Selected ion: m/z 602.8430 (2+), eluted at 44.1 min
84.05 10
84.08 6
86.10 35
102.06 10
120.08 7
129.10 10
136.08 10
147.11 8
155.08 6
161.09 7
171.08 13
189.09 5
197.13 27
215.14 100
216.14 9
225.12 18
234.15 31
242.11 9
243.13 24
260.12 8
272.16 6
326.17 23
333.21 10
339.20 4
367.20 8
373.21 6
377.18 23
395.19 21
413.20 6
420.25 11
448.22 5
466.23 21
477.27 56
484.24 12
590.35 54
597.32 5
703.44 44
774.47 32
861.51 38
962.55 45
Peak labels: 147.11: y1, 234.15: y2, 333.21: y3, 420.25: y4, 477.27: y5, 590.35: y6, 703.44: y7, 774.47: y8, 861.51: y9, 962.55: y10, 243.13: b2, 129.10: y1-H2O, 225.12: b2-H2O, 326.17: b3-H2O, 413.20: b4-H2O, 484.24: b5-H2O, 597.32: b6-H2O, 102.06: a1, 215.14: a2, 161.09: int. TS-CO, 171.08: int. TS-H2O, 189.09: int. TS, 242.11: int. TSA-H2O, 260.12: int. TSA, 272.16: int. SAL, 373.21: int. LTSA, 84.05: imm(E-H2O), 84.08: imm(K-NH3), 86.10: imm(L/I)
Plausible peptides:
1. ELTSALLGSVSK, very strong, 99%
Mods: none
Mass error: +0.3 ppm
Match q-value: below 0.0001
From protein: Pyrroline-5-carboxylate reductase (FUG_LOCUS402546, A0A2H3GAS8)
Protein's organism: Gibberella zeae
Precursor neutral mass: 1203.671 Da
Stretches of unproven order: E1-L2

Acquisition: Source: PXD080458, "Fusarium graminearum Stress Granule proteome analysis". Biological source: Fusarium graminearum. Sample details: extract: stress granule-enriched fraction. The digestion used trypsin. The measurements were made on Q Exactive.